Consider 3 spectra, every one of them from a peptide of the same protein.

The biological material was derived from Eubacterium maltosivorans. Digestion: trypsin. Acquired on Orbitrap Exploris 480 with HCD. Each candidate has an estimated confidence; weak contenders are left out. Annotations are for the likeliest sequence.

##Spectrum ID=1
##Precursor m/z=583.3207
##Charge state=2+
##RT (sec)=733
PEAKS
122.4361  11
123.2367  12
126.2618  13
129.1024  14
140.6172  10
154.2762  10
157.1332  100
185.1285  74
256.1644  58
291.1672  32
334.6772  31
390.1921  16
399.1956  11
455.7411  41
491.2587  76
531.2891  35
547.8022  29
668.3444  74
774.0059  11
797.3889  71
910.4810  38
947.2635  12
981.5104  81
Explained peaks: 531.29 = y4+, 668.34 = y5+ +H, 334.68 = y5++, 797.39 = y6+ +E, 399.20 = y6++, 910.48 = y7+ +L, 455.74 = y7++, 981.51 = y8+ +A, 491.26 = y8++, 547.80 = y9++ +I, 185.13 = b2+ +AI, 256.16 = b3+ +A, 390.19 = y6-H2O++, 157.13 = a2+
Candidate sequences:
1. AIALEHENIR - near certain

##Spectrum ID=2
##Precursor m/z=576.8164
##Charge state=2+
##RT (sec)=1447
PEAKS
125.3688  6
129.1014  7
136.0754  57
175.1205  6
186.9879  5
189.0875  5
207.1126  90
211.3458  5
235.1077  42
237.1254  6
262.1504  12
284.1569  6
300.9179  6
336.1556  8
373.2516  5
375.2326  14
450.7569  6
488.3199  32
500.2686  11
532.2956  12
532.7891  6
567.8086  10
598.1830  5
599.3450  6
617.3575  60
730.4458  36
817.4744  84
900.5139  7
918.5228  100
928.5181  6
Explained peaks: 175.12 = y1+ +R, 262.15 = y2+ +S, 375.23 = y3+ +I, 488.32 = y4+ +I, 617.36 = y5+ +E, 730.45 = y6+ +L, 817.47 = y7+ +S, 918.52 = y8+ +T, 235.11 = b2+ +AY, 336.16 = b3+ +T, 599.35 = y5-H2O+, 900.51 = y8-H2O+, 450.76 = y8-H2O++, 532.30 = y9-H2O++, 532.79 = y9-NH3++, 207.11 = a2+, 567.81 = prec-H2O++, 189.09 = int TS, 136.08 = Imm-Y
Candidate sequences:
1. AYTSLEIISR - near certain

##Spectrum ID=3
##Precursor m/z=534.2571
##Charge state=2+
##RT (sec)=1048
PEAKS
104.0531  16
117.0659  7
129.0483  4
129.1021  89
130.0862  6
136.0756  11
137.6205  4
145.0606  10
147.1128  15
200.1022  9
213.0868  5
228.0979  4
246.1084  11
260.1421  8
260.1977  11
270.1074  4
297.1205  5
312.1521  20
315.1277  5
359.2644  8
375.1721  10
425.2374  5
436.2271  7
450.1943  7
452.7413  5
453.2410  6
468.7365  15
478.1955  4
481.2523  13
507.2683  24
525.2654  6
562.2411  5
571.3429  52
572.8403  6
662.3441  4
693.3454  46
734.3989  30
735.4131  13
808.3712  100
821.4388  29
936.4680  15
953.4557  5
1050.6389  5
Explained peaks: 436.23 = y3+ +FNR, 507.27 = y4+ +A, 693.35 = y5+ +W, 808.37 = y6+ +D, 936.47 = y7+ +K, 468.74 = y7++, 260.14 = b2+ +MK, 375.17 = b3+ +D, 104.05 = Imm-M
Candidate sequences:
1. MKDWAFNR - near certain

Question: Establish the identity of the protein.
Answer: Leucine--tRNA ligase (leuS, A0A4P9C6Z3).

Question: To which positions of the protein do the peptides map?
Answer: AYTSLEIISR (55-64), MKDWAFNR (417-424), AIALEHENIR (770-779).

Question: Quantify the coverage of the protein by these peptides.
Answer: The peptides cover 28 of the 803 residues, i.e. 3%.